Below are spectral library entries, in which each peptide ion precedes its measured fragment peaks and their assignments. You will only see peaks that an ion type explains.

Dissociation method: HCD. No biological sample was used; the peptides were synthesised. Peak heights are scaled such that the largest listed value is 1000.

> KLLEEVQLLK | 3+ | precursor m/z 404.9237
> (102.06 m/z, 89) (imm. E)
> (129.10 m/z, 1000) (y1-H2O)
> (130.09 m/z, 312) (y1-NH3)
> (147.11 m/z, 619) (y1)
> (199.18 m/z, 177) (internal LL-CO)
> (227.18 m/z, 94) (internal LL)
> (228.13 m/z, 136) (internal VQ)
> (242.19 m/z, 118) (b2)
> (243.13 m/z, 99) (internal LE)
> (260.20 m/z, 431) (y2)
> (337.26 m/z, 98) (b3-H2O)
> (355.27 m/z, 218) (b3)
> (372.18 m/z, 150) (internal LEE)
> (373.28 m/z, 333) (y3)
> (466.30 m/z, 164) (b4-H2O)
> (483.33 m/z, 230) (y4-H2O)
> (484.31 m/z, 863) (b4)
> (501.34 m/z, 368) (y4)
> (585.36 m/z, 92) (a5)
> (595.35 m/z, 180) (b5-H2O)
> (600.41 m/z, 146) (y5)
> (613.36 m/z, 438) (b5)
> (712.43 m/z, 141) (b6)
> (729.45 m/z, 86) (y6)
Confidence in the match: 99%

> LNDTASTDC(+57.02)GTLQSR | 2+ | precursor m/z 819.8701
> (175.12 m/z, 110) (y1)
> (228.13 m/z, 165) (b2)
> (262.15 m/z, 116) (y2)
> (343.16 m/z, 213) (b3)
> (390.21 m/z, 183) (y3)
> (402.16 m/z, 135) (internal NDTA)
> (426.20 m/z, 116) (b4-H2O)
> (444.21 m/z, 113) (b4)
> (503.29 m/z, 127) (y4)
> (515.24 m/z, 145) (b5)
> (661.36 m/z, 176) (y6)
> (706.31 m/z, 127) (y13²⁺)
> (810.86 m/z, 882) (precursor-H2O²⁺)
> (936.42 m/z, 357) (y8)
> (1037.46 m/z, 425) (y9)
> (1124.50 m/z, 1000) (y10)
> (1195.53 m/z, 521) (y11)
> (1296.58 m/z, 251) (y12)
> (1411.62 m/z, 347) (y13)
Confidence in the match: 99%

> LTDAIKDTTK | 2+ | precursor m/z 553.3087
> (129.10 m/z, 609) (y1-H2O)
> (130.09 m/z, 276) (y1-NH3)
> (147.11 m/z, 407) (y1)
> (187.14 m/z, 1000) (a2)
> (189.09 m/z, 98) (internal TD-CO)
> (197.13 m/z, 194) (b2-H2O)
> (215.14 m/z, 424) (b2)
> (217.08 m/z, 304) (internal TD)
> (242.19 m/z, 88) (internal IK)
> (244.13 m/z, 90) (internal KD)
> (248.16 m/z, 187) (y2)
> (288.12 m/z, 483) (internal TDA)
> (300.16 m/z, 107) (internal DAI)
> (312.16 m/z, 269) (b3-H2O)
> (330.17 m/z, 324) (b3)
> (345.18 m/z, 104) (internal KDT)
> (349.21 m/z, 445) (y3)
> (373.21 m/z, 164) (a4)
> (388.73 m/z, 277) (y7²⁺)
> (401.20 m/z, 382) (b4)
> (446.24 m/z, 452) (y8²⁺)
> (464.24 m/z, 643) (y4)
> (487.76 m/z, 143) (y9-H2O²⁺)
> (496.77 m/z, 630) (y9²⁺)
> (574.32 m/z, 170) (y5-H2O)
> (592.33 m/z, 906) (y5)
> (705.42 m/z, 439) (y6)
> (776.45 m/z, 471) (y7)
> (873.47 m/z, 97) (y8-H2O)
> (891.48 m/z, 712) (y8)
> (992.53 m/z, 349) (y9)
Confidence in the match: 99%

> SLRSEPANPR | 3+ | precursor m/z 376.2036
> (136.59 m/z, 48) (y2²⁺)
> (141.10 m/z, 92) (internal PA-CO)
> (158.09 m/z, 52) (y1-NH3)
> (169.10 m/z, 69) (internal PA)
> (173.13 m/z, 469) (a2)
> (175.12 m/z, 397) (y1)
> (201.12 m/z, 67) (b2)
> (255.15 m/z, 304) (y2-NH3)
> (272.17 m/z, 765) (y2)
> (277.66 m/z, 219) (y5²⁺)
> (283.14 m/z, 69) (internal PAN)
> (287.15 m/z, 60) (b5²⁺)
> (326.67 m/z, 49) (b6-H2O²⁺)
> (335.68 m/z, 180) (b6²⁺)
> (357.23 m/z, 172) (b3)
> (369.19 m/z, 202) (y3-NH3)
> (373.18 m/z, 115) (internal RSE)
> (386.21 m/z, 671) (y3)
> (416.26 m/z, 67) (a4)
> (444.26 m/z, 139) (b4)
> (457.25 m/z, 643) (y4)
> (463.74 m/z, 143) (y8²⁺)
> (470.24 m/z, 99) (internal RSEP)
> (486.27 m/z, 76) (internal LRSE)
> (520.29 m/z, 63) (y9²⁺)
> (545.30 m/z, 492) (a5)
> (554.30 m/z, 482) (y5)
> (573.30 m/z, 1000) (b5)
> (713.39 m/z, 93) (a7)
> (723.38 m/z, 49) (b7-H2O)
> (741.39 m/z, 111) (b7)
Confidence in the match: 99%